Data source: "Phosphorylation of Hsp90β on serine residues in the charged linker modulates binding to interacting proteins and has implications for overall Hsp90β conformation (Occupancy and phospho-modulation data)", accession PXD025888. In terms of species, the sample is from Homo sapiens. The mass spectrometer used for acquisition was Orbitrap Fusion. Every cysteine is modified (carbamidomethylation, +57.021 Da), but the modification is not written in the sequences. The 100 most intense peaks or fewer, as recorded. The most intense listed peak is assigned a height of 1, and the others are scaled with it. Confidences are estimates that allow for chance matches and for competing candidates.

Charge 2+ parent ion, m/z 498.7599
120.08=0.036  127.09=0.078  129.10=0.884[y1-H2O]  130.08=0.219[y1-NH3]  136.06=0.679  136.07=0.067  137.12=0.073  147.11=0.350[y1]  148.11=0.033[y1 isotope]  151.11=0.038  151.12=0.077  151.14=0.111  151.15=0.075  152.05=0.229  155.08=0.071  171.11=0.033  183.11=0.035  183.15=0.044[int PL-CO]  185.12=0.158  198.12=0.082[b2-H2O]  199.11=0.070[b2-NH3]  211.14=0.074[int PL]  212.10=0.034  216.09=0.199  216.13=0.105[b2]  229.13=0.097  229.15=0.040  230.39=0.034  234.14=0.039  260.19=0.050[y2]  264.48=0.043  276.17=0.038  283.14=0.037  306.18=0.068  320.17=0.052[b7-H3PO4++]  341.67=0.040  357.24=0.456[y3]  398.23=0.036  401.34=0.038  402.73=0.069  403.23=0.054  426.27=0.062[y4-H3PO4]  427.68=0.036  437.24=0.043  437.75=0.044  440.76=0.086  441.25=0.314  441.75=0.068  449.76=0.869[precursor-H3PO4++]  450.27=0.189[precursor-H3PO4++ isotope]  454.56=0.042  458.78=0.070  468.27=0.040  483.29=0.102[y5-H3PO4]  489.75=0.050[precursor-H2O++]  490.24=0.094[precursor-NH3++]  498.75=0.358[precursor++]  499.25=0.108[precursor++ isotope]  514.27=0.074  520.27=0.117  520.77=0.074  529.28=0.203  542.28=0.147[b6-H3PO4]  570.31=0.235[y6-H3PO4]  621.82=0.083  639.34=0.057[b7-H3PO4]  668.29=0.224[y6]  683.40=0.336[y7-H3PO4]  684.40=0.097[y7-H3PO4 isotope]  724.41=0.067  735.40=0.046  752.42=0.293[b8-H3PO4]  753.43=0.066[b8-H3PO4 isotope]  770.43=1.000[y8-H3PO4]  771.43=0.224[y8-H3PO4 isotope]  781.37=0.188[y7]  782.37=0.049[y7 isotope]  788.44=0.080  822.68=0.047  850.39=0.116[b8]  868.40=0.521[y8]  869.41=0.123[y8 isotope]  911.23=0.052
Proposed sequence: KSLSGS[Phospho]PLK
Certainty: secure
Not ruled out: nothing close
PTMs: phosphorylation on S6; Formula: C40H74N11O16P; Error: -0.0 ppm; Bond coverage: 6 of 8; Order not shown by the fragments: S4-S6